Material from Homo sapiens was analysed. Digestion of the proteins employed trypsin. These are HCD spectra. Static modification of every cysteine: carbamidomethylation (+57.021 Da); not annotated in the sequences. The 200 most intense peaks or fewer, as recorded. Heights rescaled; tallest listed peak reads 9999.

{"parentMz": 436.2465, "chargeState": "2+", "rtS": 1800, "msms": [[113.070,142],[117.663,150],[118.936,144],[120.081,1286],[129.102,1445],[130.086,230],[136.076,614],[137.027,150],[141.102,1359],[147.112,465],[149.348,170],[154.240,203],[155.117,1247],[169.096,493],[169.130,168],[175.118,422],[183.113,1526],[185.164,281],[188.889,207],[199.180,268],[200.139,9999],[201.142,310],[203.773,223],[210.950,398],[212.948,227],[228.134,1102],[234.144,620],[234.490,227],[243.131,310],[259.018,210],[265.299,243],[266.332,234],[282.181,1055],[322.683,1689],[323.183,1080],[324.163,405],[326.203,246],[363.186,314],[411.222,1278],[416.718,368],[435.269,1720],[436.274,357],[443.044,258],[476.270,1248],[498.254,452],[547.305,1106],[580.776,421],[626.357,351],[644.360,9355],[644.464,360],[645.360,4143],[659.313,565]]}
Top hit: NIPALESK
Estimated confidence: 0.99
Matched intensity: 73%
Backbone bonds with an ion: 6 of 7
Source protein: ATM interactor (ATMIN, O43313)
Position in protein: 750-757
Neutral mass: 870.478 Da
Ions assigned:
147.112	y1
234.144	y2
363.186	y3
476.270	y4
547.305	y5
644.360	y6
322.683	y6²⁺
228.134	b2
129.102	y1-H2O
130.086	y1-NH3
200.139	a2
141.102	internal PA-CO
169.096	internal PA
243.131	internal LE
282.181	internal IPA
411.222	internal PALE
498.254	internal PALES
201.142	a2+i
323.183	y6²⁺+i
645.360	y6+i